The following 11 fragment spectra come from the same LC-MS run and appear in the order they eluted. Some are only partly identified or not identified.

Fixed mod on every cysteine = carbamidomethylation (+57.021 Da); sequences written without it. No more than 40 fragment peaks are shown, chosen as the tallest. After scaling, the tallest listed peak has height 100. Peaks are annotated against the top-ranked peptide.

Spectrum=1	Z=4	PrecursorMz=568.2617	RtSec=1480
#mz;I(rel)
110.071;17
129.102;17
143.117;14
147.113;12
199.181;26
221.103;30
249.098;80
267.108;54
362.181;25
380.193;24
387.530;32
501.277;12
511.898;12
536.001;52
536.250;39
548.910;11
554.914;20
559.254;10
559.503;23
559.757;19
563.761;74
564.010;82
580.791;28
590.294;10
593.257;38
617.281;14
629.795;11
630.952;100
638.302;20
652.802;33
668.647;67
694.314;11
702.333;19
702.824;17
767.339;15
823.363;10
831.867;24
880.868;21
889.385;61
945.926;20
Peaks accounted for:
| m/z | ion |
|---|---|
| 580.791 | y9^2 |
| 387.530 | y9^3 |
| 638.302 | y10^2 +D |
| 702.824 | y11^2 +E |
| 767.339 | y12^2 +E |
| 511.898 | y12^3 |
| 831.867 | y13^2 +E |
| 554.914 | y13^3 |
| 889.385 | y14^2 +D |
| 593.257 | y14^3 |
| 945.926 | y15^2 +L |
| 630.952 | y15^3 |
| 668.647 | y16^3 +L |
| 536.001 | y17^4 +H |
| 267.108 | b2 +EH |
| 380.193 | b3 +L |
| 629.795 | y10-17^2 |
| 694.314 | y11-17^2 |
| 823.363 | y13-17^2 |
| 880.868 | y14-17^2 |
| 249.098 | b2-18 |
| 362.181 | b3-18 |
| 590.294 | b5-18 |
| 563.761 | p-18^4 |
| 564.010 | p-17^4 |
| 110.071 | Imm-H |
| 536.250 | y17^4 M+1 |
First choice: EHLLDEEEDEEEARRQSR
ID confidence: 0.90
Modified residues: none
Elemental formula: C90H144N30O39
Precursor mass error: -1.3 ppm
Observed mass: 2269.018 Da
Residues the ladder does not order: E10-R18

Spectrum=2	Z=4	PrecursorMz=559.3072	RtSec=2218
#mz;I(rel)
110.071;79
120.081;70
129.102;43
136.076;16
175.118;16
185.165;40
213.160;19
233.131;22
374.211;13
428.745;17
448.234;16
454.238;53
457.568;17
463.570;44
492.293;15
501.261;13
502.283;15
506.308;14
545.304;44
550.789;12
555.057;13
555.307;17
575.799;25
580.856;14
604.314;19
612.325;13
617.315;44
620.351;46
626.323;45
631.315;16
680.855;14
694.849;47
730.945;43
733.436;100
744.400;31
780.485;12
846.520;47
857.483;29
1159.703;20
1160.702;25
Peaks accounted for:
| m/z | ion |
|---|---|
| 175.118 | y1 +R |
| 506.308 | y4 +FAL |
| 620.351 | y5 +N |
| 733.436 | y6 +L |
| 846.520 | y7 +I |
| 492.293 | y8^2 +H |
| 575.799 | b10^2 |
| 626.323 | b11^2 +T |
| 694.849 | b12^2 +H |
| 463.570 | b12^3 |
| 501.261 | b13^3 +I |
| 617.315 | b11-18^2 |
| 110.071 | Imm-H |
| 120.081 | Imm-F |
First choice: RRPVMSNHTATHILNFALR
ID confidence: 0.90
Modified residues: none
Elemental formula: C97H160N34O25S
Precursor mass error: -0.8 ppm
Observed mass: 2233.200 Da
Residues the ladder does not order: R1-A10, F16-L18
Likely also present: M[+15.9949]ILLEVNNR, 2+, precursor 559.30. Ions: b3 374.211, y5 631.315, y6 744.400, y7 857.483

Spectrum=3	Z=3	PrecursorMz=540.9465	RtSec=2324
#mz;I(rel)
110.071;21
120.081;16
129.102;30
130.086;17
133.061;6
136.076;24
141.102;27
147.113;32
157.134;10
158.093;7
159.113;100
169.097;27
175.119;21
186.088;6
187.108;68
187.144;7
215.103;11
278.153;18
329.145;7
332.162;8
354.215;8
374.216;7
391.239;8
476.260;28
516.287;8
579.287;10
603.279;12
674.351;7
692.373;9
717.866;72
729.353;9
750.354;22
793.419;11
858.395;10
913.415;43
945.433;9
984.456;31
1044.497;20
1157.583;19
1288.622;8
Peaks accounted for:
| m/z | ion |
|---|---|
| 147.113 | y1 +K |
| 278.153 | y2 +M |
| 391.239 | y3 +L |
| 674.351 | y11^2 |
| 717.866 | y12^2 +S |
| 187.108 | b2 +SV |
| 1044.497 | b9 |
| 129.102 | y1-18 |
| 130.086 | y1-17 |
| 169.097 | b2-18 |
| 729.353 | b13-17^2 |
| 159.113 | a2 |
First choice: SVSQERLEDSVLMK
ID confidence: 0.99
Modified residues: none
Elemental formula: C67H117N19O25S
Precursor mass error: -0.7 ppm
Observed mass: 1619.818 Da
Residues the ladder does not order: S1-V2, Q4-D9, S10-V11

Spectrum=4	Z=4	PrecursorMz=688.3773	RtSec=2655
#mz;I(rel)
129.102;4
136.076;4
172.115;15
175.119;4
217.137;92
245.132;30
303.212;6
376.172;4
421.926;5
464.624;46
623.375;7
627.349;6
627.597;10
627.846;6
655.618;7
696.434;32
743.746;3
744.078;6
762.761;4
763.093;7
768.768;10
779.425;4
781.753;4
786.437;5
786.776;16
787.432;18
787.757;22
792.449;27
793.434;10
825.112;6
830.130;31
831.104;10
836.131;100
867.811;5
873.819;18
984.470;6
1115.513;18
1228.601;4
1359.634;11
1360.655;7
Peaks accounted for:
| m/z | ion |
|---|---|
| 303.212 | y2 +RK |
| 696.434 | y12^2 |
| 464.624 | y12^3 |
| 768.768 | y20^3 |
| 792.449 | y21^3 +A |
| 836.131 | y22^3 +M |
| 627.349 | y22^4 |
| 873.819 | y23^3 +I |
| 655.618 | y23^4 |
| 245.132 | b2 +MI |
| 376.172 | b3 +M |
| 1359.634 | b12 |
| 129.102 | y1-18 |
| 217.137 | a2 |
| 627.597 | y22^4 M+1 |
| 627.846 | y22^4 M+2 |
First choice: MIMATNRPDTLDPALLRPGRLDRK
ID confidence: 0.90
Modified residues: none
Elemental formula: C117H204N38O34S2
Precursor mass error: -1.5 ppm
Observed mass: 2749.480 Da
Residues the ladder does not order: T5-D12, P13-D22, R23-K24

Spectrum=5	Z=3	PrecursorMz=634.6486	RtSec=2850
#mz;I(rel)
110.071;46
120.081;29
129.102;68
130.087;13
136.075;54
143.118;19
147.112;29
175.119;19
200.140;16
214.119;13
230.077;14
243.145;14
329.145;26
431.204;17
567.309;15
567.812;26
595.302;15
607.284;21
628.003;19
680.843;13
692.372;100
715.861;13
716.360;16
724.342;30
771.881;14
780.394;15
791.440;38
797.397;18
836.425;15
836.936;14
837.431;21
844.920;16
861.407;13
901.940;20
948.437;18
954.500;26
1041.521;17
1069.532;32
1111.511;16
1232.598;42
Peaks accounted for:
| m/z | ion |
|---|---|
| 175.119 | y1 +R |
| 595.302 | y5 |
| 724.342 | y6 +E |
| 861.407 | y7 +H |
| 431.204 | y7^2 |
| 797.397 | b6 |
| 1041.521 | b8 +PF |
| 110.071 | Imm-H |
| 120.081 | Imm-F |
First choice: DLHRQFPFHEMFAAR
ID confidence: 0.90
Modified residues: none
Elemental formula: C87H124N26O21S
Precursor mass error: +4.4 ppm
Observed mass: 1900.924 Da
Residues the ladder does not order: D1-F6, P7-F8, M11-A14

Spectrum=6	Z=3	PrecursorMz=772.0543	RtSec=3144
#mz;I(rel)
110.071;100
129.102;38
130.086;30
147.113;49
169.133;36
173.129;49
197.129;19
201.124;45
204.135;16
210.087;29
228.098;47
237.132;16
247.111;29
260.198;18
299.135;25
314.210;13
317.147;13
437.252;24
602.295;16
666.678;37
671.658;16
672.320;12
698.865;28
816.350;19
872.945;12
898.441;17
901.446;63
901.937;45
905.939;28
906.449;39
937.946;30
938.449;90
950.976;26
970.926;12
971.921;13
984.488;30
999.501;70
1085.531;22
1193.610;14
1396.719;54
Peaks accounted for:
| m/z | ion |
|---|---|
| 147.113 | y1 +K |
| 204.135 | y2 +G |
| 602.295 | y5 +PWD |
| 984.488 | y8 +PRE |
| 1085.531 | y9 +T |
| 1396.719 | y12 +PTI |
| 698.865 | y12^2 |
| 872.945 | y16^2 |
| 901.446 | y17^2 +G |
| 950.976 | y18^2 +V |
| 999.501 | y19^2 +P |
| 317.147 | b4 |
| 129.102 | y1-18 |
| 130.086 | y1-17 |
| 228.098 | b3-18 |
| 299.135 | b4-18 |
First choice: GSTAPVGGGSFPTITPREPWDGK
ID confidence: 0.90
Modified residues: none
Elemental formula: C103H156N28O33
Precursor mass error: +0.9 ppm
Observed mass: 2313.141 Da
Residues the ladder does not order: G1-A4, G8-F11, P12-I14, P16-E18, P19-D21

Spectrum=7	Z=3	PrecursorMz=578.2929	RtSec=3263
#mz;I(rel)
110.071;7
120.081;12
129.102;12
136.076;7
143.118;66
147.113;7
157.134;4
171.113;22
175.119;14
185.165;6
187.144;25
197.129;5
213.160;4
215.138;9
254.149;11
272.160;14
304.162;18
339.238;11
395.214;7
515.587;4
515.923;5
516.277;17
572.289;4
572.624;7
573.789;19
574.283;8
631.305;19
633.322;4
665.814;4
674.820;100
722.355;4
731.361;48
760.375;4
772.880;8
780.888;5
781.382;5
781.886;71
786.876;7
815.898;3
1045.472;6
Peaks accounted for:
| m/z | ion |
|---|---|
| 175.119 | y1 +R |
| 304.162 | y2 +E |
| 633.322 | y5 +TVE |
| 395.214 | y6^2 +R |
| 516.277 | y8^2 +LE |
| 573.789 | y9^2 +D |
| 631.305 | y10^2 +D |
| 674.820 | y11^2 +S |
| 731.361 | y12^2 +L |
| 781.886 | y13^2 +T |
| 171.113 | b2 +GL |
| 272.160 | b3 +T |
| 665.814 | y11-18^2 |
| 722.355 | y12-18^2 |
| 772.880 | y13-18^2 |
| 254.149 | b3-18 |
| 143.118 | a2 |
| 572.289 | p-18^3 |
| 572.624 | p-17^3 |
| 187.144 | int. LT-28 |
| 197.129 | int. LT-18 |
| 215.138 | int. LT |
First choice: GLTLSDDLERTVEER
ID confidence: 0.99
Modified residues: none
Elemental formula: C71H121N21O29
Precursor mass error: -4.1 ppm
Observed mass: 1731.857 Da
Residues the ladder does not order: G1-L2, L8-E9, T11-E13

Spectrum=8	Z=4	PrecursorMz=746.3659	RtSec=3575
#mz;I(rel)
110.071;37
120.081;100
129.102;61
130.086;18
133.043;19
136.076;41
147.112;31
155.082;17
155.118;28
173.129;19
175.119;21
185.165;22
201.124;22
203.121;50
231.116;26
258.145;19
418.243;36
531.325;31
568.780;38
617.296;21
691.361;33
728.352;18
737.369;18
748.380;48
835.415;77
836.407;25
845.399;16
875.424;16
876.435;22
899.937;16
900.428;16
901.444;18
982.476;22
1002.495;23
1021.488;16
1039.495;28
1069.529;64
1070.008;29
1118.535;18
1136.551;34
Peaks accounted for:
| m/z | ion |
|---|---|
| 175.119 | y1 +R |
| 418.243 | y4 +SGV |
| 531.325 | y5 +L |
| 691.361 | y6 +C |
| 748.380 | y7 +G |
| 835.415 | y8 +S |
| 982.476 | y9 +F |
| 1039.495 | y10 +G |
| 1136.551 | y11 +P |
| 568.780 | y11^2 |
| 899.937 | y16^2 |
| 1069.529 | y19^2 +PEI |
| 231.116 | b2 +VM |
| 617.296 | b6 |
| 845.399 | b8 +ID |
| 1021.488 | y10-18 |
| 1118.535 | y11-18 |
| 203.121 | a2 |
| 155.082 | int. PG |
| 173.129 | int. LS-28 |
| 201.124 | int. LS |
| 258.145 | int. TGV |
| 120.081 | Imm-F |
| 133.043 | Imm-C(cam) |
| 136.076 | Imm-Y |
First choice: VMETGVIDPEIQRYNTPGFSGCLSGVR
ID confidence: 0.99
Modified residues: only the fixed ones
Elemental formula: C128H204N36O42S2
Precursor mass error: -1.0 ppm
Observed mass: 2981.434 Da
Residues the ladder does not order: V1-M2, E3-V6, I7-D8, P9-I11, Q12-T16, S24-V26

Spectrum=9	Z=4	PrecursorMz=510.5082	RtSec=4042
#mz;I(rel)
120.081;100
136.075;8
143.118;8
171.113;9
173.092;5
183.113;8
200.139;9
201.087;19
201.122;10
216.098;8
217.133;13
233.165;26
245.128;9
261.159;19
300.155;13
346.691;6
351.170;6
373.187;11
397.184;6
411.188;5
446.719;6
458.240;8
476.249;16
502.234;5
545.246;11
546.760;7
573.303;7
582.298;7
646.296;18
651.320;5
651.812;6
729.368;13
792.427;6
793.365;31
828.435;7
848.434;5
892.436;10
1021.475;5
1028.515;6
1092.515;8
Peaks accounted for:
| m/z | ion |
|---|---|
| 351.170 | y3 +M[+15.9949]GK |
| 545.246 | y5 +GH |
| 646.296 | y6 +T |
| 793.365 | y7 +F |
| 397.184 | y7^2 |
| 892.436 | y8 +V |
| 446.719 | y8^2 |
| 1021.475 | y9 +E |
| 1092.515 | y10 +A |
| 546.760 | y10^2 |
| 261.159 | b2 +FL |
| 476.249 | b4 +SQ |
| 573.303 | b5 +P |
| 848.434 | b7 +FQ |
| 582.298 | y6-64 |
| 729.368 | y7-64 |
| 828.435 | y8-64 |
| 502.234 | y9-18^2 |
| 1028.515 | y10-64 |
| 651.320 | y12-18^2 |
| 651.812 | y12-17^2 |
| 458.240 | b4-18 |
| 233.165 | a2 |
| 143.118 | int. VA-28 |
| 171.113 | int. VA |
| 173.092 | int. AE-28 |
| 183.113 | int. LS-18 |
| 201.087 | int. AE |
| 201.122 | int. LS |
| 216.098 | int. SQ |
| 217.133 | int. PF-28 |
| 245.128 | int. PF |
| 300.155 | int. VAE |
| 373.187 | int. QPF |
| 120.081 | Imm-F |
First choice: FLSQPFQVAEVFTGHM[+15.9949]GK
ID confidence: 0.99
Modified residues: oxidation on M16
Elemental formula: C94H139N23O26S
Precursor mass error: +2.7 ppm
Observed mass: 2038.004 Da
Residues the ladder does not order: F1-L2, S3-Q4, F6-Q7, G14-H15, M16-K18

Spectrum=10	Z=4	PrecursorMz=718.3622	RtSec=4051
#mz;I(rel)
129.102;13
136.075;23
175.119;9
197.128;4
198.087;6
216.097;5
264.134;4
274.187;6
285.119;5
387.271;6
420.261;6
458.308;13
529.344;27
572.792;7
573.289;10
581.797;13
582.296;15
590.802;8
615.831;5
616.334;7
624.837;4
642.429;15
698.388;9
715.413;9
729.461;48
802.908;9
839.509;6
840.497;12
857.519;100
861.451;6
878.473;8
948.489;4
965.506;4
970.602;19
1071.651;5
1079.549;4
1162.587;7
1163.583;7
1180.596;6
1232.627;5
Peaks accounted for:
| m/z | ion |
|---|---|
| 1232.627 | y11 |
| 802.908 | y14^2 +PQF |
| 129.102 | y1-18 |
First choice: GHNGWVTQIATTPQFPDMILSASRDK
ID confidence: 0.60
Observed mass: 2869.420 Da
Likely also present: QYKPVVYSNTIQSLAAIVR, 3+, precursor 717.40. Ions: y1 175.119, y2 274.187, y3 387.271, y4 458.308, y5 529.344, y6 642.429, b6 715.413, y7 729.461, y8 857.519, b7 878.473, b8 965.506, y9 970.602, y10 1071.651, b9 1079.549, b10 1180.596

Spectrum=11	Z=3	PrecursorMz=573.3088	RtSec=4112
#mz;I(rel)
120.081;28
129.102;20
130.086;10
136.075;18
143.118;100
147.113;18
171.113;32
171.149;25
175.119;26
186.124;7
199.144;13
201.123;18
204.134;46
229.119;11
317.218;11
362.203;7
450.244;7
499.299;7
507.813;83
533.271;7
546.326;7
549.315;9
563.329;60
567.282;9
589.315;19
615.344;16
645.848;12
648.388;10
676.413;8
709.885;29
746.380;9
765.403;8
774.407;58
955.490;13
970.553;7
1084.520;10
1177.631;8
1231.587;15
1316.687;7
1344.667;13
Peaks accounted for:
| m/z | ion |
|---|---|
| 147.113 | y1 +K |
| 204.134 | y2 +G |
| 317.218 | y3 +I |
| 589.315 | y10^2 |
| 709.885 | y13^2 +GAI |
| 774.407 | y14^2 +E |
| 171.113 | b2 +AV |
| 129.102 | y1-18 |
| 130.086 | y1-17 |
| 186.124 | y2-18 |
| 765.403 | y14-18^2 |
| 143.118 | a2 |
| 201.123 | int. VE-28 |
| 229.119 | int. VE |
| 120.081 | Imm-F |
First choice: AVEGAIAERIDEFIGK
ID confidence: 0.90
Modified residues: none
Elemental formula: C76H124N20O25
Precursor mass error: -0.0 ppm
Observed mass: 1716.905 Da
Residues the ladder does not order: A1-V2, G4-I6, A7-F13

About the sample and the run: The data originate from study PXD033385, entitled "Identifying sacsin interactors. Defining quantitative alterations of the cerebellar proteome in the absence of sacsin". The study covers Homo sapiens and Mus musculus. Recorded for this sample: strain: C57BL/6; material: cerebellum; genotype: wild type; extract: whole tissue lysate (8 M urea); method: Orbitrap Exploris 480. Proteolytic enzyme: trypsin. Fragmentation = HCD.